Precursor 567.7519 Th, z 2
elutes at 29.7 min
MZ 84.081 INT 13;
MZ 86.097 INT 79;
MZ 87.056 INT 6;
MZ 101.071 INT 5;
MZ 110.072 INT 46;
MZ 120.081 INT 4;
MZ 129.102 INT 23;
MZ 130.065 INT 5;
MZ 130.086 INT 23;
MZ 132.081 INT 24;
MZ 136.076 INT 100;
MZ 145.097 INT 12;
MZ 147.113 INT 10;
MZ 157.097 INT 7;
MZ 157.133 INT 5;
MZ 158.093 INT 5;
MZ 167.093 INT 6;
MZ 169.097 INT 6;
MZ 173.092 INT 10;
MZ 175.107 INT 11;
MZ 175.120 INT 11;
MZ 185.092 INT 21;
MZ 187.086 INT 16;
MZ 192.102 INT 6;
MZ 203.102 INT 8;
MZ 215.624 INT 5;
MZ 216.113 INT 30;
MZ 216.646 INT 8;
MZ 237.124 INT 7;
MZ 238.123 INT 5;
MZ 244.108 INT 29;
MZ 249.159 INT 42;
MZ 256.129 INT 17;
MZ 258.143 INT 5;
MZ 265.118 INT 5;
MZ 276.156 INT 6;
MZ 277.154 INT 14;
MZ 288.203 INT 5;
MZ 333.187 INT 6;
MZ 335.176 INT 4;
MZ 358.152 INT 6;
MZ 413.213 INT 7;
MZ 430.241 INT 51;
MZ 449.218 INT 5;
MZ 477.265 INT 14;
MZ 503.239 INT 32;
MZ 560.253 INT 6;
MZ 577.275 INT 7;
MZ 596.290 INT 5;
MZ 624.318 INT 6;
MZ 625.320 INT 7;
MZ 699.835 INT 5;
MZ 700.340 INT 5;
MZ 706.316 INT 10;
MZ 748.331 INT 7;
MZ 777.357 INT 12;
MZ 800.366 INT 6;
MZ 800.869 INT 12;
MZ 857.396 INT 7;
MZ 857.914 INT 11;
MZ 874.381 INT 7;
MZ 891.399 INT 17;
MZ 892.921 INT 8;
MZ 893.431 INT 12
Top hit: GWNAEQNGMK
Match confidence: confident, 99%
Mods: none
Calculated monoisotopic mass: 1133.4924 Da
Precursor error: -2.8 ppm
Matched intensity: 23%
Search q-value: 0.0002
Explained peaks:
- imm K-NH3, 84.081
- imm N, 87.056
- imm Q, 101.071
- y1-H2O, 129.102
- y1-NH3, 130.086
- y1, 147.113
- a2, 216.113
- b2, 244.108
- y3, 335.176
- b3, 358.152
- y4, 449.218
- y5-NH3, 560.253
- y5, 577.275
- y6, 706.316
- y7, 777.357
- y8-NH3, 874.381
- y8, 891.399

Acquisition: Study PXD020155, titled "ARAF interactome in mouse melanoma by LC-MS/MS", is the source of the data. Organism(s): Mus musculus. The sample: strain: NRAS-mutated mouse melanoma cells; material: cultured melanoma cells; medium: HAM F-12 with 10% fetal bovine serum; extract: anti-ARAF immunoprecipitation, on-bead tryptic digest. Proteolysis: trypsin. Fragmentation: HCD; instrument: Q Exactive HF-X.